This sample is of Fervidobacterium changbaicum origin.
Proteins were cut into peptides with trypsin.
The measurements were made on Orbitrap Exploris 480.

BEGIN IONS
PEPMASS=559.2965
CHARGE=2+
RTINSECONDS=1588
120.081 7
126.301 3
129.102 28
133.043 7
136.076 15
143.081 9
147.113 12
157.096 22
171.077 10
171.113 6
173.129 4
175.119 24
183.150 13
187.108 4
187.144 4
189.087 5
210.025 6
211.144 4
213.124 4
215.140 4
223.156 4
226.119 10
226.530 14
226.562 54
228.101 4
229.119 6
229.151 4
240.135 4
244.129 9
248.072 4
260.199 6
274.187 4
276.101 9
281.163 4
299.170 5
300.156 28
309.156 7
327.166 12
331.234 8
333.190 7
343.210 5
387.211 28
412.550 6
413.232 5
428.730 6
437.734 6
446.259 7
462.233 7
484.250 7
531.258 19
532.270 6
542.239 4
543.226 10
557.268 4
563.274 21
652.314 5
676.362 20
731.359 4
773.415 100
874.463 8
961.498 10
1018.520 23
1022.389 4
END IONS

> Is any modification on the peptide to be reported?
No reportable modification.

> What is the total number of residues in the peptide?
The peptide has 11 residues.

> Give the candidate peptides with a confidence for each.
1. VGSTPLTEGTR (prob. 0.99)

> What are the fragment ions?
175.119 = y1; 333.190 = y3; 462.233 = y4; 563.274 = y5; 676.362 = y6; 773.415 = y7; 387.211 = y7^2+; 874.463 = y8; 437.734 = y8^2+; 961.498 = y9; 1018.520 = y10; 157.096 = b2; 244.129 = b3; 428.730 = y8-H2O^2+; 226.119 = b3-H2O; 327.166 = b4-H2O; 129.102 = a2; 171.077 = int ST-H2O; 183.150 = int PL-CO; 187.144 = int LT-CO; 189.087 = int ST; 211.144 = int PL; 215.140 = int LT